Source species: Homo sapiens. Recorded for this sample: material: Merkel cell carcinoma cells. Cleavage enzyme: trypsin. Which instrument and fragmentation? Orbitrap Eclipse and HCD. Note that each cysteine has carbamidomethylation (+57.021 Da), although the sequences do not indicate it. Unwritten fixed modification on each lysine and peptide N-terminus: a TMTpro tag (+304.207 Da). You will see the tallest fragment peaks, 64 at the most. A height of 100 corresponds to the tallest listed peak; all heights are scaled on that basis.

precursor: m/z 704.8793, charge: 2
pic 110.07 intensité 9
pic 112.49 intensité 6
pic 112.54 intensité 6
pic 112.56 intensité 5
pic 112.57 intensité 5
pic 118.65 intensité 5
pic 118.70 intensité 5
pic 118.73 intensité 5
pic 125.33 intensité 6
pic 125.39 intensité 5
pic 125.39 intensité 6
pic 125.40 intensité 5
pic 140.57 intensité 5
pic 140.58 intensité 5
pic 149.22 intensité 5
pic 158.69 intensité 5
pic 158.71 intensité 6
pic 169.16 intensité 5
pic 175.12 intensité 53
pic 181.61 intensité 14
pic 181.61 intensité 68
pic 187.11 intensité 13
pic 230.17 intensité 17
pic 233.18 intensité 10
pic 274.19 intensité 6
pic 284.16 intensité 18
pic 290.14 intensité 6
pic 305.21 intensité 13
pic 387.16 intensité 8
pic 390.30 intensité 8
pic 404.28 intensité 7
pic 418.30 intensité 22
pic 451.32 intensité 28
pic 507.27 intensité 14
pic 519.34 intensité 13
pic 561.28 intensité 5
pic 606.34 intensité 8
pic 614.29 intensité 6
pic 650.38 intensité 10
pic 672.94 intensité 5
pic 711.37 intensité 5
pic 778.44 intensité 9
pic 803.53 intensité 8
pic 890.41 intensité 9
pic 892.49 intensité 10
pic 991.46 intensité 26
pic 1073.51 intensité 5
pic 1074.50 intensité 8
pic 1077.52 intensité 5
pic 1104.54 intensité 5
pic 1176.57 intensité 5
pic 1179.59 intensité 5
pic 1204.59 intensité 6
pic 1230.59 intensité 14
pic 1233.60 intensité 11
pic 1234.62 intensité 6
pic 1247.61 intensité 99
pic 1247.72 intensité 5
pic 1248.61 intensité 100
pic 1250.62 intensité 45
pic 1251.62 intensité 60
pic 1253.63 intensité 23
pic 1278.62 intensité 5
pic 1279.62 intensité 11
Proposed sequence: ITMQNLNDR (weak); alternatively LTMQNLNDR (weak)
Peak annotations (first sequence): y1 at 175.12; y8 at 991.46; b1 at 418.30; b2 at 519.34; tag ion at 305.21; b5 at 892.49; b3 at 650.38; y7 at 890.41; b4 at 778.44; y3-NH3 at 387.16; a1 at 390.30; y5-NH3 at 614.29; y2 at 290.14